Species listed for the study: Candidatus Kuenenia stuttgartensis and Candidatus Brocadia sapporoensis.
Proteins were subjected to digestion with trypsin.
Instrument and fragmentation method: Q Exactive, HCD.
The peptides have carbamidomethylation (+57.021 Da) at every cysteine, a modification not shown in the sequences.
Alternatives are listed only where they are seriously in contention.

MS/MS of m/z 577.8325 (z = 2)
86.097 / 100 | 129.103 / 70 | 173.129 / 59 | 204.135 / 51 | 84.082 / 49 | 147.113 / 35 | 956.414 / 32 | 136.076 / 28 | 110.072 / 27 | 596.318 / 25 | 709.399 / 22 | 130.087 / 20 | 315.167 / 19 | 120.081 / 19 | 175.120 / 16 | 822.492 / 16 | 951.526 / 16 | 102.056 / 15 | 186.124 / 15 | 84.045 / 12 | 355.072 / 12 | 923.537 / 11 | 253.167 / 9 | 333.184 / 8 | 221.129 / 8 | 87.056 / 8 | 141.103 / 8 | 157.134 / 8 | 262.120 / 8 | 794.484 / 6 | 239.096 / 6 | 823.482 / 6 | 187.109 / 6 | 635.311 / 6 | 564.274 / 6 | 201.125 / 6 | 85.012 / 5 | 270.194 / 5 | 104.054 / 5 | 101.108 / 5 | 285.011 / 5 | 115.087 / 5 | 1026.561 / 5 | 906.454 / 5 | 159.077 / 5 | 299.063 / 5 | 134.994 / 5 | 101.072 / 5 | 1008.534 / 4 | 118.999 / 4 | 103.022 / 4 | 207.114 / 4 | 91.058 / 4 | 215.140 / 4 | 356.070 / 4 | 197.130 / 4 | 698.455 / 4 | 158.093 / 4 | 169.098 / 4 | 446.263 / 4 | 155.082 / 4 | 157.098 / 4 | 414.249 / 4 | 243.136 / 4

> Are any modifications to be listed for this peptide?
No, none.

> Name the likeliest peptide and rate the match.
* LRNPDLLEGK - 0.99

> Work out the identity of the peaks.
- 147.113: y1
- 204.135: y2
- 446.263: y4
- 270.194: b2
- 596.318: b5
- 709.399: b6
- 822.492: b7
- 951.526: b8
- 129.103: y1-18
- 130.087: y1-17
- 186.124: y2-18
- 187.109: y2-17
- 315.167: y3-18
- 253.167: b2-17
- 923.537: a8
- 84.045: imm. E-18
- 84.082: imm. K-17
- 86.097: imm. L/I
- 87.056: imm. N
- 101.108: imm. K
- 102.056: imm. E

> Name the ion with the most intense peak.
The ion imm. L/I accounts for m/z 86.097: the immonium ion of leucine or isoleucine.

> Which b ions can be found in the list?
b2, b5, b6, b7 and b8.